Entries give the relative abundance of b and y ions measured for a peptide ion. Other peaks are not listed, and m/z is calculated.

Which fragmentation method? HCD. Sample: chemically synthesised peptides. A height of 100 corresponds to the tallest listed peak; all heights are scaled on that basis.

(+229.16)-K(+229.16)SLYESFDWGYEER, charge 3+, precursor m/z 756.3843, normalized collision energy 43
175.119 100 y1
294.218 19 b1(2+)
304.162 77 y2
337.734 58 b2(2+)
394.276 51 b3(2+)
433.204 6 y3
475.807 27 b4(2+)
540.329 41 b5(2+)
583.845 27 b6(2+)
587.428 17 b1
596.267 8 y4
653.289 25 y5
674.460 10 b2
714.892 41 b8(2+)
787.544 8 b3
836.443 3 b10(2+)
839.368 85 y6
954.395 7 y7
1188.496 7 y9

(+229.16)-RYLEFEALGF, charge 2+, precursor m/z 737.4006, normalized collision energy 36
166.086 17 y1
223.108 16 y2
336.192 2 y3
386.271 3 b1
469.768 8 b5(2+)
534.290 100 b6(2+)
549.335 1 b2
569.808 68 b7(2+)
626.350 13 b8(2+)
654.861 10 b9(2+)
662.419 2 b3
791.461 12 b4
938.530 7 b5
1067.572 46 b6
1138.609 34 b7
1251.693 5 b8
1308.715 4 b9

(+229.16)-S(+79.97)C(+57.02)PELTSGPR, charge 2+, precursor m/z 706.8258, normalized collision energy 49
175.119 100 y1
272.172 50 y2
329.193 54 y3
397.169 28 b1
416.225 50 y4
517.273 25 y5
557.199 9 b2
630.357 55 y6
759.400 10 y7
783.295 11 b4
856.452 34 y8
1016.483 10 y9

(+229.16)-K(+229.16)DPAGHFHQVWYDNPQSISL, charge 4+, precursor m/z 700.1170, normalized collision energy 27
132.102 5 y1
219.134 29 y2
332.218 4 y3
351.731 36 b2(2+)
450.256 4 b8(3+)
492.942 11 b9(3+)
525.965 15 b10(3+)
532.816 4 b6(2+)
587.991 9 b11(3+)
642.346 9 b12(3+)
644.361 5 y6
674.880 5 b8(2+)
680.688 29 b13(3+)
702.455 4 b2
718.702 100 b14(3+)
738.909 5 b9(2+)
751.053 5 b15(3+)
788.443 13 b10(2+)
793.739 7 b16(3+)
822.750 5 b17(3+)
881.483 4 b11(2+)
1020.528 5 b13(2+)
1077.550 9 b14(2+)

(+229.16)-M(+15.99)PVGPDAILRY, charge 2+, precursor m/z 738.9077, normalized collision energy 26
338.182 3 y2
377.206 77 b1
451.266 4 y3
550.809 6 y10(2+)
564.350 2 y4
573.327 9 b3
630.348 5 b4
635.388 94 y5
648.371 29 b10(2+)
842.428 49 b6
847.467 7 y7
904.489 16 y8
913.465 10 b7
1003.557 4 y9
1026.549 8 b8
1100.610 100 y10
1139.633 3 b9

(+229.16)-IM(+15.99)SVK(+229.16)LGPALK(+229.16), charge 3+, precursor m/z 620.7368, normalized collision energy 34
329.228 8 y4(2+)
343.254 68 b1
376.276 62 y1
489.360 27 y2
490.290 9 b2
517.328 36 b5(2+)
560.397 19 y3
573.870 66 b6(2+)
577.322 8 b3
592.910 45 y7(2+)
602.380 87 b7(2+)
642.444 45 y8(2+)
650.907 4 b8(2+)
657.450 83 y4
676.390 7 b4
685.960 40 y9(2+)
714.471 100 y5
742.967 18 b10(2+)
759.478 28 y10(2+)
827.555 26 y6
1184.813 4 y7

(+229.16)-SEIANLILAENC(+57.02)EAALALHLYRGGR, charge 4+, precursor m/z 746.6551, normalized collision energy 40
175.119 5 y1
232.140 1 y2
289.162 5 y3
317.202 2 b1
429.738 5 y7(2+)
446.245 16 b2
486.280 3 y8(2+)
521.799 3 y9(2+)
559.329 24 b3
578.341 5 y10(2+)
608.326 2 y5
613.859 5 y11(2+)
630.366 29 b4
649.378 16 y12(2+)
713.899 7 y13(2+)
721.410 2 y6
744.409 100 b5
785.418 2 y21(3+)
793.915 9 y14(2+)
850.936 16 y15(2+)
857.493 53 b6
915.457 15 y16(2+)
950.976 27 y17(2+)
970.577 13 b7
1007.518 32 y18(2+)
1042.590 3 y9
1064.060 5 y19(2+)
1083.661 2 b8
1155.675 1 y10
1226.712 1 y11
1297.749 1 y12

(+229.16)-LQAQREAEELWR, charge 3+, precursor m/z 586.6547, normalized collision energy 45
175.119 100 y1
343.254 53 b1
361.198 19 y2
413.758 8 b5(2+)
471.313 78 b2
474.282 26 y3
478.280 7 b6(2+)
513.798 9 b7(2+)
542.350 33 b3
544.778 1 y8(2+)
578.320 39 b8(2+)
603.325 26 y4
642.841 32 b9(2+)
644.326 2 y10(2+)
670.409 19 b4
699.383 3 b10(2+)
708.355 4 y11(2+)
732.367 16 y5
792.423 3 b11(2+)
803.405 29 y6
932.447 22 y7
1155.632 4 b8
1284.675 4 b9

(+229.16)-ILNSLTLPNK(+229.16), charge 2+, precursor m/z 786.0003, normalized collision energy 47
343.254 100 b1
376.276 40 y1
456.338 37 b2
490.319 15 y2
570.381 39 b3
587.371 72 y3
657.413 38 b4
700.456 8 y4
770.497 16 b5
801.503 3 y5
871.545 11 b6
984.629 2 b7

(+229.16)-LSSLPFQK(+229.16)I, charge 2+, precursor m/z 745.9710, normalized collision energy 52
343.254 84 b1
430.286 100 b2
517.318 91 b3
617.418 6 y3
630.402 19 b4
727.455 2 b5
764.487 4 y4
861.540 6 y5

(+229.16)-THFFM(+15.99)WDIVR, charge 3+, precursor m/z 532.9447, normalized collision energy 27
175.119 17 y1
234.642 17 b2(2+)
308.176 67 b3(2+)
381.710 58 b4(2+)
387.271 25 y3
455.228 67 b5(2+)
468.277 100 b2
491.744 8 y7(2+)
502.298 42 y4
605.781 17 b7(2+)
615.345 33 b3
688.378 50 y5
835.413 25 y6
982.482 8 y7

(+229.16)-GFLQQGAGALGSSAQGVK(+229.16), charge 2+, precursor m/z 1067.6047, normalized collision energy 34
287.192 18 b1
376.276 100 y1
434.260 46 b2
475.344 16 y2
532.366 59 y3
547.344 60 b3
660.424 21 y4
675.403 63 b4
731.461 15 y5
803.461 51 b5
818.493 20 y6
860.483 29 b6
905.525 14 y7
931.520 33 b7
962.547 62 y8
988.541 25 b8
1059.578 84 b9
1075.631 31 y9
1146.668 10 y10
1172.662 30 b10
1203.689 33 y11
1229.684 8 b11
1274.727 11 y12
1316.716 9 b12
1331.748 42 y13
1459.807 22 y14
1474.785 7 b14
1602.844 8 b15
1659.865 7 b16
1758.934 7 b17

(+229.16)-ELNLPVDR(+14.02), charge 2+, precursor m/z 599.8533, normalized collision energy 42
189.135 100 y1
304.162 4 y2
359.213 38 b1
403.230 1 y3
472.297 18 b2
500.283 16 y4
586.340 69 b3
613.367 6 y5
699.424 32 b4
727.410 6 y6
796.477 2 b5
840.494 9 y7
895.545 2 b6
1010.572 4 b7